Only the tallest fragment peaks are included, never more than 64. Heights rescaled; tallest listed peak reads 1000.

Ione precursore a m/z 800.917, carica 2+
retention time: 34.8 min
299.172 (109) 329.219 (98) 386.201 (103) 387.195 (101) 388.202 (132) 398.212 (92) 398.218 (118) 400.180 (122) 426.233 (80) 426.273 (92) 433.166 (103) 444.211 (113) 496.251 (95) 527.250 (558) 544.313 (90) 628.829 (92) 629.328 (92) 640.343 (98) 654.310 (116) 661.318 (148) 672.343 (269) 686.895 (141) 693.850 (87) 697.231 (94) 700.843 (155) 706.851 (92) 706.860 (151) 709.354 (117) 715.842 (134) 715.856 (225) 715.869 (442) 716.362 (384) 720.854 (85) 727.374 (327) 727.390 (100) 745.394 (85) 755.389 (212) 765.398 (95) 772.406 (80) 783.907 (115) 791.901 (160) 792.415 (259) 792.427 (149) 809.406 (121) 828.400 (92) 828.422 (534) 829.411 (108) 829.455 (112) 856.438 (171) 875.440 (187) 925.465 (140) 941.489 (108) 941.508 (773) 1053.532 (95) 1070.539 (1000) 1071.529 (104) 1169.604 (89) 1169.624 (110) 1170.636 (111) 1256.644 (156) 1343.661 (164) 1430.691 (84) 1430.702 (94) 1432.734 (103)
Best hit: GISSSVELTSIEHNK
Probability correct: 99%
Share of listed intensity explained: 55%
Observed mass: 1599.819 Da
Assigned peaks:
398.21	y3
527.25	y4
628.83	y11++
629.33	y11++ iso1
640.34	y5
672.34	y12++
706.85	y13-H2O++
709.35	y6-H2O
715.86	y13++
716.36	y13++ iso1
727.37	y6
755.39	b8-H2O
772.41	y14++
791.90	p-H2O++
828.42	y7
856.44	b9-H2O
941.51	y8
1053.53	y9-NH3
1070.54	y9
1169.62	y10
1170.64	y10 iso1
1256.64	y11
1343.66	y12
1430.70	y13

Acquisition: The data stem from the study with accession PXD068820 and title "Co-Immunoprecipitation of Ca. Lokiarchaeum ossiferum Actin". Organism(s): Candidatus Lokiarchaeum ossiferum. Conditions of this sample: material: formaldehyde-crosslinked cell lysate; treatment: anti-Lokiactin antibody pull-down; extract: immunoprecipitation, on-bead digest. Protein digestion was performed with trypsin. Data were collected on timsTOF HT.